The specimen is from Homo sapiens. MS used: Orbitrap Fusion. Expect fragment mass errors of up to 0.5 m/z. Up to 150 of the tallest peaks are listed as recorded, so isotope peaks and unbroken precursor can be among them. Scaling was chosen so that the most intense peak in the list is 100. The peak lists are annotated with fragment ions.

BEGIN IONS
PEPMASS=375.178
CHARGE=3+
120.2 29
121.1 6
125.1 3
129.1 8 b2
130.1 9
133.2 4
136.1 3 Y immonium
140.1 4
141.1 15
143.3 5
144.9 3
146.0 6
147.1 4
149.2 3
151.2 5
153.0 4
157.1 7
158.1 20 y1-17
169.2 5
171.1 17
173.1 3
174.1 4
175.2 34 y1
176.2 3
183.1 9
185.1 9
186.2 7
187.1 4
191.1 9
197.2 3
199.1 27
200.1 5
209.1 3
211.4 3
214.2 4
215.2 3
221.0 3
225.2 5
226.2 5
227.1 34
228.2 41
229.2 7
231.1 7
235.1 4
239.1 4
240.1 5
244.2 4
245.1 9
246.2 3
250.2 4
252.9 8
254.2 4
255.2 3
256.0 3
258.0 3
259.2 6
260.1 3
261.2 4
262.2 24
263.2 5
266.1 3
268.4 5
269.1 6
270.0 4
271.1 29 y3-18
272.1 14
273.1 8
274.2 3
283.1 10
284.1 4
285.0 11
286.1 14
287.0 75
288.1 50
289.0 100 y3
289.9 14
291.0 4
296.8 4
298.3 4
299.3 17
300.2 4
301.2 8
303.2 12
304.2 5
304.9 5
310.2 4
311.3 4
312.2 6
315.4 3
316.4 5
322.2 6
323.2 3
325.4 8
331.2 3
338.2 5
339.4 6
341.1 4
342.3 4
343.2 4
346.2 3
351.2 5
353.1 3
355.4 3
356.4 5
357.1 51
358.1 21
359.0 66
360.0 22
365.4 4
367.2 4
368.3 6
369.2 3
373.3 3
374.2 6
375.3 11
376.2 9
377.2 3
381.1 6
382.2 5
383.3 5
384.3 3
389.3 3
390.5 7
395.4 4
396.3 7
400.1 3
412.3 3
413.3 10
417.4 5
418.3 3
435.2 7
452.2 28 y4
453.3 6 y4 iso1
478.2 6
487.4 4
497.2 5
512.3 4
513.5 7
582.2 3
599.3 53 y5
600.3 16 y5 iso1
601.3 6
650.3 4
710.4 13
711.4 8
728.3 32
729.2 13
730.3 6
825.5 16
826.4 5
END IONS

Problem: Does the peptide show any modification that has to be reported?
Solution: Yes, it is modified: oxidation on M7.

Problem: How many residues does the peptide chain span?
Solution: Residue count: 11.

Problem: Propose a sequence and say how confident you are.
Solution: AGTPTPM(ox)YGGR (strong, 95%)

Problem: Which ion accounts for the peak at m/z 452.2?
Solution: What appears at m/z 452.2 is y4, namely the last 4 residues (YGGR), charge 1+.

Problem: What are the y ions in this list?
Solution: y1, y3, y4 and y5.

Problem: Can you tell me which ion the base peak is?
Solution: The ion at m/z 289.0 is y3, corresponding to the last 3 residues (GGR), charge 1+.

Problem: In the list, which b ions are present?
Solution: b2.